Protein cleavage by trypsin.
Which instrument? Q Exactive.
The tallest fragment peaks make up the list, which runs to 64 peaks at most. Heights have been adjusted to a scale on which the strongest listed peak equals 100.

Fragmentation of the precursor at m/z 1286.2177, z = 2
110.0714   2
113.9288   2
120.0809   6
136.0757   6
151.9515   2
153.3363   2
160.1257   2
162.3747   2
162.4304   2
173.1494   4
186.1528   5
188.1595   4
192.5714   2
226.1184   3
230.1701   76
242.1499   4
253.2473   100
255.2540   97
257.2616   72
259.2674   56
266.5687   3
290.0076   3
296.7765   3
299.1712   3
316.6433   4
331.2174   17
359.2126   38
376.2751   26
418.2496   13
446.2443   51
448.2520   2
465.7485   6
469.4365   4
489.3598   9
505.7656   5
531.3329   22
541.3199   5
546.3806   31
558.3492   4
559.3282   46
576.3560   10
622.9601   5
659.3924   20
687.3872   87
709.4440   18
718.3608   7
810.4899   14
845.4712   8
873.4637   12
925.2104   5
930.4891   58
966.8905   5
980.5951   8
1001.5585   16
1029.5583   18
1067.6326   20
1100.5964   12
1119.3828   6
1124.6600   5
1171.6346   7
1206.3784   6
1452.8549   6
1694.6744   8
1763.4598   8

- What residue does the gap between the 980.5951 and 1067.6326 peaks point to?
  The match is serine (S): gap 87.0375, residue mass 87.0320.

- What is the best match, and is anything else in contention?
  (+229.16)-ESLQWGVAAGLYSGLTYGLK(+229.16), 0.99

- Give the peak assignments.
  687.3872 b4
230.1701 whole tag
930.4891 b6
446.2443 b2
559.3282 b3
359.2126 b1
546.3806 y3
376.2751 y1
531.3329 a3
659.3924 a4
1067.6326 y8
1029.5583 b7
709.4440 y4
331.2174 a1
1001.5585 a7
810.4899 y5
418.2496 a2
1100.5964 b8
873.4637 b5
489.3598 y2
845.4712 a5
980.5951 y7
1171.6346 b9
136.0757 Y immonium
541.3199 b3-H2O
242.1499 int(LQ)
299.1712 int(GVAA)

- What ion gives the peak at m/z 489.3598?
  Ion: y2. m/z: 489.3598. Corresponds to the last 2 residues (LK), charge 1+.

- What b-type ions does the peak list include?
  b1, b2, b3, b4, b5, b6, b7, b8 and b9.

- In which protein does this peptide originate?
  Serine carboxypeptidase-like 20 (KIW84_073553, A0A9D4ZWU5, Pisum sativum), residues 50 to 69 (not unique: other genes encoding it, 2).